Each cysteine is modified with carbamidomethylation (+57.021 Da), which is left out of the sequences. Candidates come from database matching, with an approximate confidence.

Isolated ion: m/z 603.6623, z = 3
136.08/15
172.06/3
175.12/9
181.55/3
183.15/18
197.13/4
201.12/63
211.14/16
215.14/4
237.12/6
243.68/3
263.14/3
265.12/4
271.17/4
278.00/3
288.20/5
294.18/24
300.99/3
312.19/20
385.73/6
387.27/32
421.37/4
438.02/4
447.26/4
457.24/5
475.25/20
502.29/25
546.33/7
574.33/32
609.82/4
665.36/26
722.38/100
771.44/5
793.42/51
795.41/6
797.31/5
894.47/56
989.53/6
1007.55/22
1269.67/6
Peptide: DLPLTYVLTAGYDVLR, probability 0.99
Theoretical neutral mass: 1807.9720 Da
Intensity explained: 90%
Bonds covered: 10 of 15
Source protein: Alpha/beta hydrolase fold-3 domain-containing protein (MEDL_12315, A0A8S3QRD0)
Location: 374-389
Annotation:
| m/z | ion |
|---|---|
| 136.08 | Imm-Y |
| 175.12 | y1 |
| 183.15 | int LP-CO |
| 197.13 | int LT-H2O |
| 201.12 | a2 |
| 211.14 | int LP |
| 215.14 | int LT |
| 237.12 | int TY-CO |
| 263.14 | int YV |
| 265.12 | int TY |
| 271.17 | y2-NH3 |
| 288.20 | y2 |
| 294.18 | int PLT-H2O |
| 312.19 | int PLT |
| 387.27 | y3 |
| 475.25 | int PLTY |
| 502.29 | y4 |
| 574.33 | int PLTYV |
| 665.36 | y5 |
| 722.38 | y6 |
| 793.42 | y7 |
| 894.47 | y8 |
| 989.53 | y9-H2O |
| 1007.55 | y9 |
| 1269.67 | y11 |

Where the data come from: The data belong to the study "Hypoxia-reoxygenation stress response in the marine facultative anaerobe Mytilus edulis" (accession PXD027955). The sample derives from Mytilus edulis. Recorded for this sample: material: digestive gland mitochondria; extract: phosphoprotein enrichment; treatment: normoxic control. Peptides were produced with trypsin as the protease. Tandem mass spectra were obtained on Q Exactive.